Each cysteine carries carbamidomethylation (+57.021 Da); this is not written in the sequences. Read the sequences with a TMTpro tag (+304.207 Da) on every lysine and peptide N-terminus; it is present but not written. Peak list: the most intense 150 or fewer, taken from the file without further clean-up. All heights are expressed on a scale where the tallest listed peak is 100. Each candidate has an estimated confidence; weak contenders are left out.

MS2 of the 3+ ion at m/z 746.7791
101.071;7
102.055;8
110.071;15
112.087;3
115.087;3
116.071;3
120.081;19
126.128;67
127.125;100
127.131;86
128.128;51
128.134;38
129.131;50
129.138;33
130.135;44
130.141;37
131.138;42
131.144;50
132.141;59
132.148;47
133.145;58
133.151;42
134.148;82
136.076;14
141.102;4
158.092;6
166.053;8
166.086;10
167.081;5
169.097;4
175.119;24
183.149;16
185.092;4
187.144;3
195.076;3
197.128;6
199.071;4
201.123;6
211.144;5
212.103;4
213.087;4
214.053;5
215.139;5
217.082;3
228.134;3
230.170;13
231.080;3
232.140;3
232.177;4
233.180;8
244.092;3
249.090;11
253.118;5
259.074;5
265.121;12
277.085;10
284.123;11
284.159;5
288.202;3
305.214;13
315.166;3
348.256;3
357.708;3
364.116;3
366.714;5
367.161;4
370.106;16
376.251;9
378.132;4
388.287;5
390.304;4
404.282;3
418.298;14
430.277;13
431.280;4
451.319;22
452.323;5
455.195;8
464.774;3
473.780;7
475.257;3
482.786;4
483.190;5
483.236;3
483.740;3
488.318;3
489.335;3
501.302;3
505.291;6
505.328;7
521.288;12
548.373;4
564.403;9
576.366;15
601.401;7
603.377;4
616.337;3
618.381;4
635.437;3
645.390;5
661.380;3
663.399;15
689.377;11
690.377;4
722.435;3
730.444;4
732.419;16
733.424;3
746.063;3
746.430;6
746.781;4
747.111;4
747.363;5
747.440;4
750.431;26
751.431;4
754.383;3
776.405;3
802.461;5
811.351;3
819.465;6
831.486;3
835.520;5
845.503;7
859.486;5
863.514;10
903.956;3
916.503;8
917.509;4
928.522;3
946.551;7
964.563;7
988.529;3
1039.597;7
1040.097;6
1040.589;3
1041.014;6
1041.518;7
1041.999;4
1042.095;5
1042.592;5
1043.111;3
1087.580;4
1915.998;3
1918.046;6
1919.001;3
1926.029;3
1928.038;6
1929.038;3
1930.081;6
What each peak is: y1 at 175.12 | y2 at 288.20 | y4 at 488.32 | y5 at 601.40 | y6 at 730.44 | y7 at 859.49 | y8 at 988.53 | b1 at 376.25 | b2 at 505.29 | b3 at 618.38 | b5²⁺ at 576.37 | b9²⁺ at 819.47 | y1-NH3 at 158.09 | y11-NH3²⁺ at 802.46 | a1 at 348.26 | precursor³⁺ at 746.78 | imm(E) at 102.06 | imm(R-NH3) at 112.09 | tag ion at 305.21 | reporter at 126.13 | reporter at 127.13 | reporter at 127.13 | reporter at 128.13 | reporter at 128.13 | reporter at 129.13 | reporter at 129.14 | reporter at 130.14 | reporter at 130.14 | reporter at 131.14 | reporter at 131.14 | reporter at 132.14 | reporter at 132.15 | reporter at 133.15 | reporter at 133.15 | reporter at 134.15 | precursor³⁺ iso1 at 747.11 | precursor³⁺ iso2 at 747.44
Match: AELTKVEEEIVTLR
Confidence: probable
Runners-up: none found
Mods: only the fixed ones
Elemental formula: C87[13C]14H174N20[15N]4O31
Bond coverage: 11 of 13
Precursor neutral mass: 2237.315 Da
Stretches of unproven order: T4-K5, V11-T12

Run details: Sample origin: Homo sapiens. Sample details: strain: PC3; fraction: 8. Proteins were subjected to digestion with trypsin. The instrument was Q Exactive, and the fragmentation method was HCD.